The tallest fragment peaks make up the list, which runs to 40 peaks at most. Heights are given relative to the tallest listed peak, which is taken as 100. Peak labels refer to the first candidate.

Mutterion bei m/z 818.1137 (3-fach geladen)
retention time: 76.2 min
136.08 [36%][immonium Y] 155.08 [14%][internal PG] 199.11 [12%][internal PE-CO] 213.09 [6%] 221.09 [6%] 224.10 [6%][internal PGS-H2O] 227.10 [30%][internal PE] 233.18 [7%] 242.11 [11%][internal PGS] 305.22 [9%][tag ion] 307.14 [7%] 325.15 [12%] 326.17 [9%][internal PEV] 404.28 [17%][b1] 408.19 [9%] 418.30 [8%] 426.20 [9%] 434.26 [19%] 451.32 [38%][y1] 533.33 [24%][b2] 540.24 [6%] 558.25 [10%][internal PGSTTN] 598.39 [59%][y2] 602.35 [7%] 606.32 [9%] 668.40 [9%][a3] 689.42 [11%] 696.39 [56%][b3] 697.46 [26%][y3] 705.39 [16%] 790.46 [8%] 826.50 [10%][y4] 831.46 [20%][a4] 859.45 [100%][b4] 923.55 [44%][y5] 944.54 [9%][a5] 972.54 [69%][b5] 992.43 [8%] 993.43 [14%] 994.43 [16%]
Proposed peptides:
  [TMTpro]-VEYYIPGSTTNPEVFK[TMTpro], high, 99%
Mods: a TMTpro tag on the N-terminus and a TMTpro tag on K16; Formula: C102[13C]14H176N20[15N]4O33; Calculated mass: 2451.3183 Da; Matched intensity: 78%; Source protein: CUB domain-containing protein 1 (CDCP1, Q9H5V8); Residues: 281-296; Protein's organism: Homo sapiens; Residues whose order the peaks leave open: P6-N11

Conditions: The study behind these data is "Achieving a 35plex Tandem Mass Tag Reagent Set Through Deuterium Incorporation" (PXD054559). The biological material was derived from Homo sapiens. Sample conditions: material: cells. The digestion used trypsin. Ions fragmented via HCD.